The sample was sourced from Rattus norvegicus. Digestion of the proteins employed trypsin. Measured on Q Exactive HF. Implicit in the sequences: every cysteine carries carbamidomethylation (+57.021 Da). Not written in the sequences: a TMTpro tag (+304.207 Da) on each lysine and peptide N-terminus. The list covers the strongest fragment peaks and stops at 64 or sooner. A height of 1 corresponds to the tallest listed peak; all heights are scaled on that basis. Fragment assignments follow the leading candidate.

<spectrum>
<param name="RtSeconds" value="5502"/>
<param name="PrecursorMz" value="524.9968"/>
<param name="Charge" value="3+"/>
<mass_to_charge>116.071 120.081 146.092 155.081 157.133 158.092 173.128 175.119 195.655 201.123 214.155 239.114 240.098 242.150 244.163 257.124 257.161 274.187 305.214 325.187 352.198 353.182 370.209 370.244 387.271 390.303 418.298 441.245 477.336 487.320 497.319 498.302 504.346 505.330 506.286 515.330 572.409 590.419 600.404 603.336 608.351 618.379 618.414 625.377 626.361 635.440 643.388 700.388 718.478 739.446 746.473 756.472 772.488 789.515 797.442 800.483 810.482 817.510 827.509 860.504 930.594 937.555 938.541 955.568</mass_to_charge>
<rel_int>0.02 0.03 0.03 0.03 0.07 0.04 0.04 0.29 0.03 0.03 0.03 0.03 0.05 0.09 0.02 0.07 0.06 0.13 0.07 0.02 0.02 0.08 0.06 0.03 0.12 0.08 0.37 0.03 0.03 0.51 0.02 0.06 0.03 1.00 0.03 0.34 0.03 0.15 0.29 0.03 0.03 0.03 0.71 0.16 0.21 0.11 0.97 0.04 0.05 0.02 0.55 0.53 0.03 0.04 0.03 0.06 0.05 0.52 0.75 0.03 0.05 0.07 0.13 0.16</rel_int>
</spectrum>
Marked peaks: 175.119 [y1]; 274.187 [y2]; 387.271 [y3]; 515.330 [y4]; 643.388 [y5]; 756.472 [y6]; 827.509 [y7]; 955.568 [y8]; 418.298 [b1]; 505.330 [b2]; 618.414 [b3]; 746.473 [b4]; 817.510 [b5]; 930.594 [b6]; 158.092 [y1-NH3]; 257.161 [y2-NH3]; 370.244 [y3-NH3]; 497.319 [y4-H2O]; 498.302 [y4-NH3]; 626.361 [y5-NH3]; 739.446 [y6-NH3]; 810.482 [y7-NH3]; 938.541 [y8-NH3]; 487.320 [b2-H2O]; 600.404 [b3-H2O]; 800.483 [b5-NH3]; 390.303 [a1]; 477.336 [a2]; 590.419 [a3]; 718.478 [a4]; 789.515 [a5]; 173.128 [int(SL-CO)]; 201.123 [int(SL)]; 214.155 [int(LQ-CO)]; 242.150 [int(LQ)]; 257.124 [int(QQ)]; 370.209 [int(IQQ)]; 441.245 [int(QAIQ)]; 305.214 [whole tag]
Likeliest peptide: ISLQAIQQLVR
Conf.: 99%
Lower-ranked matches: none
PTMs: only the fixed ones; Error: +0.1 ppm; Intensity explained: 89%; Backbone bonds with an ion: 10 of 10; From protein: Nuclear pore complex protein Nup155 (Nup155, P37199); Position in protein: 775-785; Observed mass: 1571.969 Da; Order not fixed by the main ion series: none